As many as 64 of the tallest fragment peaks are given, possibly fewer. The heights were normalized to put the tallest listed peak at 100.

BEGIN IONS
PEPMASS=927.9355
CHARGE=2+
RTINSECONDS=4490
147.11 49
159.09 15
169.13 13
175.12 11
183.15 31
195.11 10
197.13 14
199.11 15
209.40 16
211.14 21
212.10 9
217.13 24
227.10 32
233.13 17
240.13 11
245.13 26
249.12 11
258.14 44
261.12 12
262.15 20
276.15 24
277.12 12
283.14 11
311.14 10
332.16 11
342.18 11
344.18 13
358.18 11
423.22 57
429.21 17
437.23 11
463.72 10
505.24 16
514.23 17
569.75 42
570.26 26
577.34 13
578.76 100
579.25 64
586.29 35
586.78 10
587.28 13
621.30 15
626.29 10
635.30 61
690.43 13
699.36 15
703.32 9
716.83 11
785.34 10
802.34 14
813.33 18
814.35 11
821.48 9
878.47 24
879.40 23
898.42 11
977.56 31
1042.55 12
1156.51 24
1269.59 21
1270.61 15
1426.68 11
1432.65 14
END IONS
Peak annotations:
- 147.11: y(1)
- 195.11: b(2)
- 233.13: internal-PY-CO
- 249.12: internal-FE-CO
- 258.14: y(2)-H2O
- 261.12: internal-PY
- 276.15: y(2)
- 277.12: internal-FE
- 283.14: internal-YF-CO
- 311.14: internal-YF
- 344.18: internal-LTE
- 358.18: b(3)
- 423.22: y(3)
- 429.21: b(4)
- 463.72: b(8)++
- 505.24: b(9)-H2O++
- 514.23: b(9)++
- 569.75: b(10)-H2O++
- 578.76: b(10)++
- 586.29: y(4)
- 626.29: b(11)-H2O++
- 635.30: b(11)++
- 699.36: y(5)
- 716.83: b(12)++
- 785.34: a(7)
- 813.33: b(7)
- 879.40: y(14)++
- 1042.55: y(8)
- 1156.51: b(10)
- 1269.59: b(11)
- 1426.68: y(11)
- 1432.65: b(12)
Suggested sequence: PPYASC[Carbamidomethyl]HLTELYFEK
Estimated confidence: 0.99
PTMs: carbamidomethylation on C6; Theoretical neutral mass: 1853.8658 Da; Error: -5.1 ppm; Explained intensity: 57%; Protein match: Prostatic acid phosphatase (ACP3, P15309); Measured neutral mass: 1853.856 Da; Order not shown by the fragments: S5-H7

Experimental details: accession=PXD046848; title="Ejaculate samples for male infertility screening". The sample was obtained from Homo sapiens. Experimental condition: material: seminal plasma; clinical group: healthy normozoospermic fertile. The protease here was trypsin. Data were collected on Q Exactive HF.